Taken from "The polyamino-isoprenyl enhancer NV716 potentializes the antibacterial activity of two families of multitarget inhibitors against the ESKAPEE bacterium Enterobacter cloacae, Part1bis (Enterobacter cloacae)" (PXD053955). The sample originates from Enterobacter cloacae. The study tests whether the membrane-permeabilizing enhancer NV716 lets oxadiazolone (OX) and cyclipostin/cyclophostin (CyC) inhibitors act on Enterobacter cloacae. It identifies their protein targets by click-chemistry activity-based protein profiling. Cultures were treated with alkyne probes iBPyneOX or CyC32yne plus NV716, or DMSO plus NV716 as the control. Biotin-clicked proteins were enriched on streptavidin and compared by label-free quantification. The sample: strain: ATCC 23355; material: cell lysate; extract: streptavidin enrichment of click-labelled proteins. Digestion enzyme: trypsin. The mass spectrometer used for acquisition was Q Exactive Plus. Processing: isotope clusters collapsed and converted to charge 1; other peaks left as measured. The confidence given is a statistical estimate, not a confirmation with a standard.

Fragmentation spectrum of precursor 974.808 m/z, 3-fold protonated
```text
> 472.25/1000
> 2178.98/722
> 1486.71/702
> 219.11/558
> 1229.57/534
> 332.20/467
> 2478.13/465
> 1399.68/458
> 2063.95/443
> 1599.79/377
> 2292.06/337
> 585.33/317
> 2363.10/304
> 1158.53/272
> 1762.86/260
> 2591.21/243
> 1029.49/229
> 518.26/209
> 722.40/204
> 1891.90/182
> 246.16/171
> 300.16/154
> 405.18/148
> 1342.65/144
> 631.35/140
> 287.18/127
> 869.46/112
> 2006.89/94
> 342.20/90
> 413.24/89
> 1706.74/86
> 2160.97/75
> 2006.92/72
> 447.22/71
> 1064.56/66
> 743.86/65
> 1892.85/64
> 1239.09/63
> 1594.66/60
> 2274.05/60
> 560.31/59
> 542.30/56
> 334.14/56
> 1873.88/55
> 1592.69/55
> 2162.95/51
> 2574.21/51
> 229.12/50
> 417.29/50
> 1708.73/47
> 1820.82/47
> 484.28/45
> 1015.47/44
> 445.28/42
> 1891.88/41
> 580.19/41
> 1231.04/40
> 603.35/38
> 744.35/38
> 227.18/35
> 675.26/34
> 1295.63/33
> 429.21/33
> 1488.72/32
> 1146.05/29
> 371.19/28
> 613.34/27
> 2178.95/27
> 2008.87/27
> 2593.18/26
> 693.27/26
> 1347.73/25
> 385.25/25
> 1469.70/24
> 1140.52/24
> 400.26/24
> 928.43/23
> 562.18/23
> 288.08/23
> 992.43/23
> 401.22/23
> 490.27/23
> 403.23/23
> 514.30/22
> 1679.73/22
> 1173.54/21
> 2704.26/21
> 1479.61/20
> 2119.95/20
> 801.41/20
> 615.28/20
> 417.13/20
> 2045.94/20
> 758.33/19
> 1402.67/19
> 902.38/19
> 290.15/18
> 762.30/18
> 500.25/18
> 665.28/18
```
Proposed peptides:
- FAIIDALN[+0.9840]GDEYLSGLAEC[+57.0215]FHLPEAR, 90%
- FAIIDALNGDEYLSGLAEC[+57.0215]FHLPEAR isolated at M+1, 10%
Modified residues: deamidation on N8 and carbamidomethylation on C19
Backbone bonds with an ion: 22 of 25
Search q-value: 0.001
Protein's organism: Enterobacter cloacae
Measured neutral mass: 2921.402 Da
Order not shown by the fragments: F1-A2, P23-E24, A25-R26
Peaks accounted for for the leading candidate: 246.16: y2, 472.25: y4, 585.33: y5, 722.40: y6, 869.46: y7, 1029.49: y8, 1158.53: y9, 1229.57: y10, 1342.65: y11, 1399.68: y12, 1486.71: y13, 743.86: y13++, 1599.79: y14, 1762.86: y15, 1891.90: y16, 2006.92: y17, 2063.95: y18, 2178.98: y19, 2292.06: y20, 2363.10: y21, 2478.13: y22, 2591.21: y23, 219.11: b2, 332.20: b3, 445.28: b4, 560.31: b5, 631.35: b6, 1140.52: y9-H2O, 1873.88: y16-H2O, 2045.94: y18-H2O, 2160.97: y19-H2O, 2274.05: y20-H2O, 1173.54: y21-NH3++, 542.30: b5-H2O, 613.34: b6-H2O, 417.29: a4, 603.35: a6, 227.18: internal II, 229.12: internal ID, 288.08: internal N[+0.9840]GD, 300.16: internal IDA, 342.20: internal IID, 371.19: internal GLAE, 413.24: internal AIID, 417.13: internal N[+0.9840]GDE